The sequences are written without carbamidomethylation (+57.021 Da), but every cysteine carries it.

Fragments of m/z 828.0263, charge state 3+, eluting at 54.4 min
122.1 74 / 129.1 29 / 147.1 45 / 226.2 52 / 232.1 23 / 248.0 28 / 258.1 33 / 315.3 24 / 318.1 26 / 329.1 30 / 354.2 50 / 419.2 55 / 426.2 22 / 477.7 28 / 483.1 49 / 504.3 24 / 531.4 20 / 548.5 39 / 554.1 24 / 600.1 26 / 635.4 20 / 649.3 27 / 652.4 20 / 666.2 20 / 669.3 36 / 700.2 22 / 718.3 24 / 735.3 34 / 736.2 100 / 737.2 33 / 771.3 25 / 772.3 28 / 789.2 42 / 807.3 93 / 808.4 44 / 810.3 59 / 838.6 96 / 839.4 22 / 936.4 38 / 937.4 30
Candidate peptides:
#1 SCTQSATAPQQEADAEASTETGNK (prob. 0.90)
Modified residues: only the fixed ones; Molecular formula: C96H156N30O45S; Backbone bonds with an ion: 7 of 23; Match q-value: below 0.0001; Observed mass: 2481.057 Da
Fragment assignments:
122.1 74 "?" / 129.1 29 "y1-H2O" / 147.1 45 "y1" / 226.2 52 "?" / 232.1 23 "?" / 248.0 28 "b2" / 258.1 33 "?" / 315.3 24 "?" / 318.1 26 "y3" / 329.1 30 "?" / 354.2 50 "?" / 419.2 55 "y4" / 426.2 22 "?" / 477.7 28 "?" / 483.1 49 "?" / 504.3 24 "y10(2+)" / 531.4 20 "?" / 548.5 39 "?" / 554.1 24 "?" / 600.1 26 "?" / 635.4 20 "?" / 649.3 27 "y6" / 652.4 20 "?" / 666.2 20 "?" / 669.3 36 "?" / 700.2 22 "?" / 718.3 24 "b7-H2O or y7-H2O" / 735.3 34 "?" / 736.2 100 "b7 or y7" / 737.2 33 "?" / 771.3 25 "?" / 772.3 28 "?" / 789.2 42 "?" / 807.3 93 "b8 or y8" / 808.4 44 "?" / 810.3 59 "?" / 838.6 96 "y16(2+) or b16(2+)" / 839.4 22 "?" / 936.4 38 "y9" / 937.4 30 "?"

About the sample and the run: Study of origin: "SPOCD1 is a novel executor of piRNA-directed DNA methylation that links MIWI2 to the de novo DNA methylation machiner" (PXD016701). Organism: Mus musculus. Sample details: material: foetal testis; time: embryonic day 16.5; genotype: Spocd1 HA-tagged (Spocd1HA/+); treatment: benzonase; extract: anti-HA immunoprecipitation. The digest was prepared with trypsin. Measured on Orbitrap Fusion Lumos (HCD). MS2 resolution: low (0.5 m/z tolerance).